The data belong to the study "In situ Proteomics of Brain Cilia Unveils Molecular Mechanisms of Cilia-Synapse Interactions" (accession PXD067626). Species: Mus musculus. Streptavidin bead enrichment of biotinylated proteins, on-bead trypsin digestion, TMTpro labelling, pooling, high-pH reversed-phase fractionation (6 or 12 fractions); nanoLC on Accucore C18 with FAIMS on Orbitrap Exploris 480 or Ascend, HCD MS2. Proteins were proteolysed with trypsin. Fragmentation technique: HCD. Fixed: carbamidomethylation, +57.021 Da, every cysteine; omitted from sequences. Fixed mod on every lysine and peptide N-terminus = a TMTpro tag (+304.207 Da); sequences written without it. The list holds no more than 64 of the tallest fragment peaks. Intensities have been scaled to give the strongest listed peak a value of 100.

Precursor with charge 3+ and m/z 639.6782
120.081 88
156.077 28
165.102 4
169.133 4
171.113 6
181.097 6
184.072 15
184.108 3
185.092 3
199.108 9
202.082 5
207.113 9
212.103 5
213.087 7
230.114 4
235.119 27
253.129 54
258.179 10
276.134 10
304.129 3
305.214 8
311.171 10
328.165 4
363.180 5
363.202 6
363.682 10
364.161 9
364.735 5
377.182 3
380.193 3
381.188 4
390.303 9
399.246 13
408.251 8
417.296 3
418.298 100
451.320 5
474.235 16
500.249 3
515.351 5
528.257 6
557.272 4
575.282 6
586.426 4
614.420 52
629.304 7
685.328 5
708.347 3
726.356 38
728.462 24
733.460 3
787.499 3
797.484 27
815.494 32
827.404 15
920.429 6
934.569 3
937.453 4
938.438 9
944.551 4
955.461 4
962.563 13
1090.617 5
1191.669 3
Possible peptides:
- LPVNSFQTPTFQPH (99%)
Chemical formula: C83[13C]7H134N20[15N]2O24; Error: +0.6 ppm; Explained intensity: 86%; Backbone bonds with an ion: 13 of 13; Protein's organism: Mus musculus; Neutral mass: 1916.013 Da; Termini: one end was not made by the enzyme
Fragment assignments: b1 at 418.298 | imm F at 120.081 | y2 at 253.129 | b3 at 614.420 | y6 at 726.356 | b5 at 815.494 | y1 at 156.077 | b5-H2O at 797.484 | y2-H2O at 235.119 | b4 at 728.462 | int FQTP at 474.235 | int NS-H2O at 184.072 | y7 at 827.404 | b6 at 962.563 | y6(2+) at 363.682 | int PVN at 311.171 | int FQ at 276.134 | y3-NH3 at 364.161 | a1 at 390.303 | y8-NH3 at 938.438 | int TP at 199.108 | cleaved tag at 305.214 | y5 at 629.304 | y4 at 528.257 | int TP-H2O at 181.097 | int TP-CO at 171.113 | int NS at 202.082 | b7 at 1090.617 | b2 at 515.351 | int QT-H2O at 212.103 | y3-H2O at 363.180 | int QT at 230.114 | b6-H2O at 944.551 | a3 at 586.426 | y8-H2O at 937.453 | y3 at 381.188 | y8 at 955.461 | int FQT at 377.182 | y6-H2O at 708.347 | a6 at 934.569 | a5 at 787.499 | b8 at 1191.669